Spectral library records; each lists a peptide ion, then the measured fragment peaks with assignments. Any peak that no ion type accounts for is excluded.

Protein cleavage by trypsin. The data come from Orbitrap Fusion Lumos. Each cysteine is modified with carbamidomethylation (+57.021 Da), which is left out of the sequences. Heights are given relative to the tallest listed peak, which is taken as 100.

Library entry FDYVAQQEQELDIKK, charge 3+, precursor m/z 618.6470
101.0708|10 imm(Q),120.0807|100 imm(F),
129.1022|23 y_1-H2O,130.0861|6 y_1-NH3,
136.0756|63 imm(Y),147.1126|12 y_1,
200.1028|13 AQ internal,235.1077|33 a_2,
235.1439|28 YV-CO internal,240.0975|8 QE-H2O internal,
242.1861|4 IK internal,251.1024|15 DY-CO internal,
258.1078|7 QE internal,263.1028|40 b_2,
263.1387|15 YV internal,275.2074|20 y_2,
279.0973|18 DY internal,299.1706|4 VAQ internal,
328.1600|5 AQQ internal,334.1768|4 YVA internal,
378.1654|11 DYV internal,386.1647|4 QQE internal,
388.2911|18 y_3,426.1655|24 b_3,
449.2038|5 DYVA internal,457.2033|4 AQQE internal,
497.2396|4 a_4,503.3188|15 y_4,
525.2321|5 b_4,596.2686|4 b_5,
616.4025|15 y_5,620.8293|8 y_10-H2O^2,
714.8863|7 y_12^2,745.4449|16 y_6,
853.9319|5 y_14^2,856.4814|12 y_7-NH3,
873.5018|20 y_7,1002.5443|30 y_8,
1113.5795|32 y_9-NH3,1130.6050|28 y_9,
1241.6395|21 y_10-NH3,1258.6635|11 y_10,
1329.7007|55 y_11,1591.8347|12 y_13
Estimated probability: 99%

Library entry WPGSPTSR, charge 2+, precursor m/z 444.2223
159.0915|36 imm(W),175.1188|5 y_1,
230.6297|3 y_4^2,242.1124|4 PGS internal,
256.1425|2 a_2,265.1389|5 y_5-H2O^2,
342.1760|3 y_7-H2O^2,363.1989|3 y_3,
460.2500|23 y_4,547.2826|26 y_5,
586.2917|2 y_6-H2O,604.3031|38 y_6,
683.3425|2 y_7-H2O,684.3318|2 y_7-NH3,
701.3563|100 y_7
Estimated probability: 99%

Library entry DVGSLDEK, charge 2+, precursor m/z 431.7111
129.1022|4 y_1-H2O,130.0863|2 y_1-NH3,
145.0608|1 GS internal,147.1127|5 y_1,
187.1075|100 a_2,201.1231|1 SL internal,
215.1024|8 b_2,229.1181|2 LD internal,
245.0764|2 DE internal,258.1447|15 y_2-H2O,
272.1238|1 b_3,276.1550|16 y_2,
316.1501|2 y_6-NH3^2,358.1586|1 LDE internal,
373.1705|7 y_3-H2O,391.1819|11 y_3,
504.2664|5 y_4,591.2983|5 y_5,
630.3088|6 y_6-H2O,648.3189|52 y_6
Estimated probability: 99%

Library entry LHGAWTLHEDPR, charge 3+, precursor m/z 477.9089
110.0711|32 imm(H),159.0914|5 imm(W),
175.1185|20 y_1,195.0872|3 HG internal,
223.1550|8 a_2,251.1496|19 b_2,
254.1613|3 y_2-H2O,255.1445|5 y_2-NH3,
266.1237|2 HGA internal,267.1081|2 HE internal,
272.1711|100 y_2,308.1711|2 b_3,
364.1236|5 HED-H2O internal,382.1347|17 HED internal,
416.1936|2 GAWT internal,495.2179|4 LHED internal,
638.3406|2 a_6,648.3233|6 b_6-H2O,
653.2994|6 y_5,666.3411|6 b_6,
766.3765|2 y_6,867.4258|2 y_7
Estimated probability: 99%